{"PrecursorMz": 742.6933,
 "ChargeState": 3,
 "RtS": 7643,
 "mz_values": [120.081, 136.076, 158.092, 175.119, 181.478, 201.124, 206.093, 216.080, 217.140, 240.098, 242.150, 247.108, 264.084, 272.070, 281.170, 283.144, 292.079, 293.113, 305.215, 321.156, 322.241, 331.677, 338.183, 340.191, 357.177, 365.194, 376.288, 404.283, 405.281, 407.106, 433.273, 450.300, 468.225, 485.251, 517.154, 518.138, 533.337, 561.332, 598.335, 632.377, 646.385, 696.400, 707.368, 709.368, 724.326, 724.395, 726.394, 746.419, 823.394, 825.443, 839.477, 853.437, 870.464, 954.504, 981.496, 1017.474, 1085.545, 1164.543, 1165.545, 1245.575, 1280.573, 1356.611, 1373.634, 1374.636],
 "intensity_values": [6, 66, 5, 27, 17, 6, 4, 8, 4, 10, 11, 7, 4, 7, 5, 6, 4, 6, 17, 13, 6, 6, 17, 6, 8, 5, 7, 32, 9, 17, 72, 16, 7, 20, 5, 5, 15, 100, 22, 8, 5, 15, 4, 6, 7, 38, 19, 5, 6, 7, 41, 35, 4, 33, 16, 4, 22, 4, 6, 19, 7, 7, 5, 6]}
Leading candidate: (tmtpro)-QQYEQC(cam)MDLQLFYR (99%)
Theoretical neutral mass: 2225.0570 Da | Precursor error: +0.5 ppm | Explained intensity: 77% | Precursor neutral mass: 2225.058 Da | Order not fixed by the main ion series: none
Fragment annotation:
m/z 561.332: b2+
m/z 433.273: b1+
m/z 136.076: Y immonium
m/z 839.477: y6+
m/z 724.395: b3+
m/z 853.437: b4+
m/z 954.504: y7+
m/z 175.119: y1+
m/z 1085.545: y8+
m/z 598.335: y4+
m/z 485.251: y3+
m/z 726.394: y5+
m/z 1245.575: y9+
m/z 338.183: y2+
m/z 407.106: internal C(cam)MD
m/z 305.215: cleaved tag
m/z 981.496: b5+
m/z 696.400: a3+
m/z 533.337: a2+
m/z 321.156: y2-NH3+
m/z 242.150: internal LQ
m/z 405.281: a1+
m/z 357.177: internal DLQ
m/z 468.225: y3-NH3+
m/z 1356.611: y10-NH3+
m/z 825.443: a4+
m/z 120.081: F immonium
m/z 709.368: y5-NH3+
m/z 1374.636: y10+ 13C
m/z 293.113: internal YE
m/z 158.092: y1-NH3+
m/z 1373.634: y10+
m/z 264.084: internal C(cam)M-CO
m/z 707.368: b3-NH3+
m/z 292.079: internal C(cam)M

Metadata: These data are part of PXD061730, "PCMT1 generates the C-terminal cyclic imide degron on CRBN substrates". Species in the dataset: Homo sapiens and Mus musculus. Experimental condition: run type: fraction series; material: hippocampus; tmt channels: wild type and Crbn knockout mice (4 each); fraction: 10. Enzyme used for proteolysis: trypsin. Mass spectrometer Orbitrap Eclipse, fragmentation HCD.